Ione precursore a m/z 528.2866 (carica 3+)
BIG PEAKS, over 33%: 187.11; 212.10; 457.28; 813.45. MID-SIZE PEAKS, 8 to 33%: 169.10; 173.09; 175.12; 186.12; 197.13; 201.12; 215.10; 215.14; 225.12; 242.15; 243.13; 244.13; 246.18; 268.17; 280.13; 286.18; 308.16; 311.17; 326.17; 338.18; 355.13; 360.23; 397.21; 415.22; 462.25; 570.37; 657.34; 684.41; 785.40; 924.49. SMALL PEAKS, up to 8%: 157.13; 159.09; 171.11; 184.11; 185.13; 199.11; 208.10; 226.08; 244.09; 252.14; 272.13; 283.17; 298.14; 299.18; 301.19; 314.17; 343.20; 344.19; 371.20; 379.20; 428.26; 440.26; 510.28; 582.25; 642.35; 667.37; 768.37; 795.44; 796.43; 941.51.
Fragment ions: 246.18 y2 +VK, 360.23 y3 +N, 457.28 y4 +P, 570.37 y5 +L, 684.41 y6 +N, 813.45 y7 +E, 941.51 y8 +Q, 215.10 b2 +DV, 642.35 b5 +EK(cam)L, 343.20 y3-17, 795.44 y7-18, 796.43 y7-17, 924.49 y8-17, 462.25 y8-18(2+), 187.11 a2, 184.11 int. PN-28, 212.10 int. PN, 226.08 int. EN-18, 242.15 int. LQ, 244.09 int. EN, 311.17 int. PNV, 371.20 int. LQE, 428.26 int. EK(cam)L
Sequence: DVEK(cam)LQENLPNVK
Probability correct: 0.40
Alternative assignments: (cam)-DVEKLQENLPNVK (0.25); D(cam)VEKLQENLPNVK (0.05)
Neutral mass: 1581.838 Da

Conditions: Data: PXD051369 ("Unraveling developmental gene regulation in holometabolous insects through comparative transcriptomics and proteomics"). The sample was prepared from Bombyx mori. Enzymatic digestion was performed using trypsin. These are HCD spectra acquired on Orbitrap Exploris 480.